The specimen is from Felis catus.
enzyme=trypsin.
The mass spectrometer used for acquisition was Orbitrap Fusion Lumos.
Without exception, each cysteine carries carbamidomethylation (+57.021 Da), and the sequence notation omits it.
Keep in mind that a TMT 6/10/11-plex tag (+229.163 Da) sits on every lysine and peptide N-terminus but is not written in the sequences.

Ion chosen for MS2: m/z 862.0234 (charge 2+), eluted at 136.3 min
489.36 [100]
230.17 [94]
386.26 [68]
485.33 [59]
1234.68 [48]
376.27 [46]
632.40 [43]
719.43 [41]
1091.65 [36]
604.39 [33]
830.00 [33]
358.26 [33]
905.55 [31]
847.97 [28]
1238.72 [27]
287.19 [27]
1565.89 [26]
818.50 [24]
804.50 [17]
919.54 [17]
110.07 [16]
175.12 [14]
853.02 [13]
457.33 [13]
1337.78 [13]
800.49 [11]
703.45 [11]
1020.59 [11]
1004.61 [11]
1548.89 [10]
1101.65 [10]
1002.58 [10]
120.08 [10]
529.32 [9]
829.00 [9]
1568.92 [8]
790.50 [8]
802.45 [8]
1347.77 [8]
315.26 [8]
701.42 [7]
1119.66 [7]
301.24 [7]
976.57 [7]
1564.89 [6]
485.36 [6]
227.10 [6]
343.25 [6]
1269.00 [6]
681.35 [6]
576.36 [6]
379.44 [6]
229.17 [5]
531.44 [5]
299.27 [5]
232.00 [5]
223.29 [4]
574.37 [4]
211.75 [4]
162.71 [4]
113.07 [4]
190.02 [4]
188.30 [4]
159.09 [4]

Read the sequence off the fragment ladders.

The precursor's neutral mass is 1722.032 Da, given m/z 862.0234 and charge 2+.

y ladder from the C-terminus, baseline water + proton = 19.018:
y1 376.27: +357.25 = K(+229.16)
y2 489.36: +113.09 = L/I
y3 604.39: +115.03 = D
y4 703.45: +99.06 = V
y5 804.50: +101.05 = T
y6 905.55: +101.05 = T
y7 1004.61: +99.06 = V
y8 1091.65: +87.04 = S
y9 1238.72: +147.07 = F
y10 1337.78: +99.06 = V
Intact peptide (MH+) less the final y ion: 385.26 = possibly R, or G + V, after taking off the terminal +229.16 (order not shown)

Take a proton (1.007) as the start and read the b series from the N-terminus:
b1 287.19: +286.18 = G with the terminal +229.16
b2 386.26: +99.07 = V
b3 485.33: +99.07 = V
b4 632.40: +147.07 = F
b5 719.43: +87.03 = S
b6 818.50: +99.07 = V
b7 919.54: +101.04 = T
b8 1020.59: +101.05 = T
b9 1119.66: +99.07 = V
b10 1234.68: +115.02 = D
b11 1347.77: +113.09 = L/I
Last b ion to whole peptide (MH+, less water): 357.26 = K(+229.16)

The match is the peptide GVVFSVTTVDLK. Its calculated mass is 1722.033 Da. Caveat: nothing in these steps tells L from I.

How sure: confident
Fragment ions: 120.08: imm(F); 230.17: tag ion; 287.19: b1; 358.26: a2; 376.27: y1; 386.26: b2; 457.33: a3; 485.33: b3; 489.36: y2; 604.39: y3; 632.40: b4; 701.42: b5-H2O; 703.45: y4; 719.43: b5; 790.50: a6; 800.49: b6-H2O; 804.50: y5; 818.50: b6; 853.02: precursor-H2O++; 905.55: y6; 919.54: b7; 1002.58: b8-H2O; 1004.61: y7; 1020.59: b8; 1091.65: y8; 1101.65: b9-H2O; 1119.66: b9; 1234.68: b10; 1238.72: y9; 1337.78: y10; 1347.77: b11